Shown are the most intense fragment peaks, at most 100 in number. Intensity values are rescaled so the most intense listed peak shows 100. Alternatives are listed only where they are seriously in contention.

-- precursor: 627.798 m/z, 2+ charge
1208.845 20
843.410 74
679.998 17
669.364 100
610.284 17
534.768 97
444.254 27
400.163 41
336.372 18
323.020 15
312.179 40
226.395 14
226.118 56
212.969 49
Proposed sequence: ADPQC[Propionamide]PQPATR
Conf.: fairly high, 90%
Formula: C51H83N17O18S; Monoisotopic mass: 1253.5823 Da; Cleavages seen: 4 of 10; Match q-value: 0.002; Precursor neutral mass: 1253.581 Da; Residues whose order the peaks leave open: A1-D2, P3-Q4, P6-Q7, P8-R11
Fragment ions:
m/z 444.254: y4+
m/z 669.364: y6+
m/z 843.410: y7+
m/z 534.768: y9++
m/z 226.118: internal-PQ
m/z 400.163: internal-PQC[Propionamide]

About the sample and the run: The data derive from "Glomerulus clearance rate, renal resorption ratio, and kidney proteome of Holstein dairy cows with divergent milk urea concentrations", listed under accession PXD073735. The sample derives from Bos taurus. Conditions of this sample: strain: German Holstein; material: kidney cortex and medulla; medium: total mixed ration, 15% crude protein. The proteins had been digested by trypsin. These spectra were measured on Q Exactive HF.